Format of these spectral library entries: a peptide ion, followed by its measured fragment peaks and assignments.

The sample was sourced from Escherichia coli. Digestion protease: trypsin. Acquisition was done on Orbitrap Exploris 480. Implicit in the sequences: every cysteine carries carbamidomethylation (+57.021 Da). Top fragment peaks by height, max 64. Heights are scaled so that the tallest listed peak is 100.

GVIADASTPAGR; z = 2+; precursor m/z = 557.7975
298.155 6
400.230 6 y4+
423.106 9
432.105 8
463.344 7
484.224 12
499.232 27
501.278 6 y5+
501.783 9
507.739 23
508.236 100
539.017 6
588.312 11 y6+
659.347 12 y7+
748.419 6
774.372 20 y8+
845.417 19 y9+
858.750 7
874.466 20
1020.135 6
Chance of being right: 99%

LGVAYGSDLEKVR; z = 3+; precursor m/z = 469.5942
270.182 21 b3+
310.174 16
325.219 14
335.697 18
359.181 14
377.790 13
387.175 15
405.193 15
423.259 26
433.187 16
451.141 18
452.249 70 y8++
461.226 15
533.781 93 y9++
536.344 17
569.299 91 y10++
644.413 19 y5+
647.340 34 y12++
647.852 39
649.429 17
664.361 19
676.272 16
696.332 15
758.138 11
759.433 21 y6+
793.396 18
798.721 11
811.396 15
846.479 17 y7+
903.489 100 y8+
905.516 14
1066.545 22 y9+
1327.823 12
Chance of being right: 99%

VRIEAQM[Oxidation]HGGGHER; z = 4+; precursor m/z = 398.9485
250.454 25 y7+++
256.178 29 b2+
272.457 15
278.136 19 y5++
282.837 19
283.903 12
299.464 12 y8+++
300.842 29
300.892 21
304.162 31 y2+
306.646 48 y6++
315.143 18
318.850 64
319.848 21
321.146 14
322.185 10
327.853 14
336.825 23
349.203 10 b6++
357.825 33
358.878 10
369.261 19 b3+
375.177 74 y7++
378.447 18
378.696 66
378.944 38
380.795 20
381.808 82
381.867 27
382.949 100 precursor-CH4SO++++
383.199 96 precursor-CH4SO++++ iso1
383.958 18
384.853 17 b11+++
390.434 14
394.694 28 precursor-NH3++++
394.947 12 precursor-NH3++++ iso1
408.180 11
415.537 11
416.697 25 y8-CH4SO++
421.217 16
421.844 11
448.693 12 y8++
470.306 12 a4+
472.212 37
498.308 56 b4+
504.212 32 y9-NH3++
516.247 13
541.340 12
555.260 22 y5+
569.339 53 b5+
586.370 30
612.284 69 y6+
647.868 13
695.621 12
697.404 22 b6+
749.346 12 y7+
Chance of being right: 99%